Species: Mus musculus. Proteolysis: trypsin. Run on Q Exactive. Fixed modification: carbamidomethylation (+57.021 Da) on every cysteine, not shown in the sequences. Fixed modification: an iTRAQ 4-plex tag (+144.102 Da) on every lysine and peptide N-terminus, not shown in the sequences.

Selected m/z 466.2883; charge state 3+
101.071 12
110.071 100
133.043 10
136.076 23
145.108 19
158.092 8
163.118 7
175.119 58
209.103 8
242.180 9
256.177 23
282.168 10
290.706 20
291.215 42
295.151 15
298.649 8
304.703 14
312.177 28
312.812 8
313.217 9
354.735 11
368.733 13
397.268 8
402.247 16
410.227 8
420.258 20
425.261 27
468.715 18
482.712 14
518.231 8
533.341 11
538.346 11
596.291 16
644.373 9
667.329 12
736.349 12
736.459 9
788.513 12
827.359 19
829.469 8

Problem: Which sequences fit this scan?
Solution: RLPPQQIEK (99%)

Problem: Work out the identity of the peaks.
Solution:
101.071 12 imm. Q
110.071 100 ?
133.043 10 ?
136.076 23 ?
145.108 19 whole tag
158.092 8 ?
163.118 7 ?
175.119 58 ?
209.103 8 ?
242.180 9 ?
256.177 23 b3²⁺
282.168 10 ?
290.706 20 ?
291.215 42 y1
295.151 15 ?
298.649 8 ?
304.703 14 b4²⁺
312.177 28 ?
312.812 8 ?
313.217 9 ?
354.735 11 ?
368.733 13 b5²⁺
397.268 8 b2-NH3
402.247 16 y2-H2O
410.227 8 ?
420.258 20 y2
425.261 27 ?
468.715 18 ?
482.712 14 ?
518.231 8 ?
533.341 11 y3
538.346 11 ?
596.291 16 ?
644.373 9 y4-NH3
667.329 12 ?
736.349 12 ?
736.459 9 b5
788.513 12 ?
827.359 19 ?
829.469 8 ?

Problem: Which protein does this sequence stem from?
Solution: F-actin-capping protein subunit beta (Capzb, P47757), residues 15 to 23 (other genes whose proteins hold it: 1).

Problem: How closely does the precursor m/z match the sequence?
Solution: The expected m/z is 466.2887, making the error -0.8 ppm.

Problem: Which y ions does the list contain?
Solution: y1, y2 and y3.

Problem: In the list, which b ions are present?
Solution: b3, b4 and b5.